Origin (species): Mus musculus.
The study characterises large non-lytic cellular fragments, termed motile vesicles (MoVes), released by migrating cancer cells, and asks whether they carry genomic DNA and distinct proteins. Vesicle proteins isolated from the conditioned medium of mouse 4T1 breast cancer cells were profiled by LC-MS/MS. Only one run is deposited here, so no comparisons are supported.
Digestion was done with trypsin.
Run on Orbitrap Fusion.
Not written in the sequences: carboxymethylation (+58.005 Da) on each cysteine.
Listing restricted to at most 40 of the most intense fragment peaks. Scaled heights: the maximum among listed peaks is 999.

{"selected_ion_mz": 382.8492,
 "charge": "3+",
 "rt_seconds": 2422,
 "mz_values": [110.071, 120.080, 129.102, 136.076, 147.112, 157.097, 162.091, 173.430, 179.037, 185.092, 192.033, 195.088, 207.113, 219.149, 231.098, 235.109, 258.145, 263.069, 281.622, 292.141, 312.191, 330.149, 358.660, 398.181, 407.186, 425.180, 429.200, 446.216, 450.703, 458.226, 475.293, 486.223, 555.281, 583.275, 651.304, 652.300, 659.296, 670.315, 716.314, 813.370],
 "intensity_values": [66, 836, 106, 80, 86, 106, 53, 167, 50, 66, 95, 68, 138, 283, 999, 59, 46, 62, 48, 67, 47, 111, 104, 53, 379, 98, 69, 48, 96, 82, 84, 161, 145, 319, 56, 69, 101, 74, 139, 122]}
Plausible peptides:
1) VFSPGPHGHPD: 99%
Molecular formula: C52H71N15O15 | Share of listed intensity explained: 75% | Bonds covered: 7 of 10
Labelled peaks: immonium H = 110.071, immonium F = 120.080, int(SP-28) = 157.097, int(SP) = 185.092, int(HG) = 195.088, int(FS-28) = 207.113, a2 = 219.149, y2 = 231.098, int(FS) = 235.109, y5^2 = 281.622, int(GPH) = 292.141, y6^2 = 330.149, y7^2 = 358.660, y8-18^2 = 398.181, y8^2 = 407.186, y4 = 425.180, int(PHGH) = 429.200, int(PGPHG) = 446.216, y9^2 = 450.703, int(PGPHGH) = 583.275, y6 = 659.296, y7 = 716.314, y8 = 813.370